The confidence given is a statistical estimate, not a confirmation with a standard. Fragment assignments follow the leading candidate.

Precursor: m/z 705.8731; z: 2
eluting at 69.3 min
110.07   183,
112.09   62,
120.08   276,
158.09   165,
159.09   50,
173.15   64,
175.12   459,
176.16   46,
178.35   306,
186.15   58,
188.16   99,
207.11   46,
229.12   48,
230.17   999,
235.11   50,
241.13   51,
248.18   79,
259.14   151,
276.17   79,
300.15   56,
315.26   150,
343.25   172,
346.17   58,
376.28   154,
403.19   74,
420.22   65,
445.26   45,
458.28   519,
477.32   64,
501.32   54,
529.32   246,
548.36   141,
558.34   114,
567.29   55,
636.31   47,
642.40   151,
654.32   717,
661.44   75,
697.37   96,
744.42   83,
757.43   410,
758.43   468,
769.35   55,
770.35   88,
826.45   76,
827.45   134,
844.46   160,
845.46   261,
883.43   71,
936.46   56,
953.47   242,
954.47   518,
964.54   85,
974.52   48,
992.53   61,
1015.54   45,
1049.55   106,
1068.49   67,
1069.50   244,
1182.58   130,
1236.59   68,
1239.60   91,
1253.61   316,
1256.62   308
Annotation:
112.09: imm(R-NH3)
120.08: imm(F)
158.09: y(1)-NH3
175.12: y(1)
207.11: internal SF-CO
229.12: internal LD
230.17: intact tag
235.11: internal SF
259.14: y(2)-NH3
276.17: y(2)
300.15: internal DAL
315.26: a(1)
343.25: b(1)
346.17: y(3)-NH3
403.19: y(4)-NH3
420.22: y(4)
458.28: b(2)
501.32: a(3)
529.32: b(3)
567.29: y(5)
636.31: y(6)-H2O
642.40: b(4)
654.32: y(6)
757.43: b(5)
769.35: y(7)
826.45: b(6)-H2O
844.46: b(6)
953.47: y(9)
1068.49: y(10)
Assignment: (+229.16)-LDALDSFGSTR - very strong
Modified residues: a TMT 6/10/11-plex tag on the N-terminus; Calculated monoisotopic mass: 1409.7353 Da; Precursor mass error: -2.6 ppm; Intensity explained: 54%; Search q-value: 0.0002; Protein: Zinc finger CCCH domain-containing protein 7B (ZC3H7B, Q9UGR2); Position in protein: 359-369; Protein's organism: Homo sapiens; Neutral mass: 1409.732 Da

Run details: Species listed for the study: Homo sapiens and Mus musculus. The digesting enzyme was trypsin. Spectra from LTQ Orbitrap, fragmentation method HCD.